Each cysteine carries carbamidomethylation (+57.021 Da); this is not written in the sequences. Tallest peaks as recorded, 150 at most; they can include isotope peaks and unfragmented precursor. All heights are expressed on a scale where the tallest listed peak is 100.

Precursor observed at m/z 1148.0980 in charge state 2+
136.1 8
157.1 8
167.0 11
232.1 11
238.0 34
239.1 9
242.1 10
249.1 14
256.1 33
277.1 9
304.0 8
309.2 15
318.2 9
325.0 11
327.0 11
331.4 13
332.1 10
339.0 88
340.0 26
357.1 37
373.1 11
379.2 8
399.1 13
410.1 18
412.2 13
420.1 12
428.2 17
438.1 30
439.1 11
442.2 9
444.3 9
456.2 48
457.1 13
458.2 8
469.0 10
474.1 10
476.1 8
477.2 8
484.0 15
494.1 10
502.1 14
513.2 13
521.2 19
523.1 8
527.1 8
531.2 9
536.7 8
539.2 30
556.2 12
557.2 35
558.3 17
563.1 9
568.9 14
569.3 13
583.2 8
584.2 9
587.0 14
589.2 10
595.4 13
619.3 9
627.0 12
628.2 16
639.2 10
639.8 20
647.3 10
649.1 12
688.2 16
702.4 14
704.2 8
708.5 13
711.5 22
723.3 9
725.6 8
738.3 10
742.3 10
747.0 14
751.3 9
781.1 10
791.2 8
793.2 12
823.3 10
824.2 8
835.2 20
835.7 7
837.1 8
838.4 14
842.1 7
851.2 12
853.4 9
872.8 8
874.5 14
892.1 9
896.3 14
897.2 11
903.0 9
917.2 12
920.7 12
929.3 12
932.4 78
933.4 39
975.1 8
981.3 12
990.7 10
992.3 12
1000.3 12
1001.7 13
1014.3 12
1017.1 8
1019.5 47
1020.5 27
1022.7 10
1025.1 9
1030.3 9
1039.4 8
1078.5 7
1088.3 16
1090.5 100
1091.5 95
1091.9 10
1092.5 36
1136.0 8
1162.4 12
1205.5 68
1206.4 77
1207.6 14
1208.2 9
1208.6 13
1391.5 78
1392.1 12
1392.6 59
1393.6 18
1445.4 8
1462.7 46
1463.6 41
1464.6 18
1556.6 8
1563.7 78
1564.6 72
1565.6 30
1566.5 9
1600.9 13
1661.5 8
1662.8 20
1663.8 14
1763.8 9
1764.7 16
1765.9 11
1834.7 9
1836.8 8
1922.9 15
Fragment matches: 157.1 -> y1-18, 232.1 -> y2, 249.1 -> a2, 277.1 -> b2, 536.7 -> y10-18^2, 557.2 -> y5, 558.3 -> y5 iso1, 688.2 -> y6, 704.2 -> a7, 932.4 -> y8, 933.4 -> y8 iso1, 1019.5 -> y9, 1020.5 -> y9 iso1, 1090.5 -> y10, 1205.5 -> y11, 1391.5 -> y12, 1462.7 -> y13, 1463.6 -> y13 iso1, 1563.7 -> y14, 1564.6 -> y14 iso1, 1662.8 -> y15, 1663.8 -> y15 iso1, 1763.8 -> y16, 1834.7 -> y17
Sequence: YIPSATVTAWDASPFMIIVGR, very strong, 99%
PTMs: none
Elemental formula: C107H163N25O29S
Theoretical neutral mass: 2294.1769 Da
Precursor error: +2.0 ppm
Explained intensity: 31%
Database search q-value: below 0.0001
Protein: Methyltransferase type 11 (Tery_4441, Q10WE6)
Protein positions: 155-175

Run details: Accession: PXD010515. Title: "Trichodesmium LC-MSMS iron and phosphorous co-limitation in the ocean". Material from Trichodesmium erythraeum IMS101 was analysed. Sample conditions: strain: IMS101. The protein sample was treated with trypsin for digestion. Instrument for these spectra: Orbitrap Fusion. The fragment scans are low resolution (about ±0.5 m/z).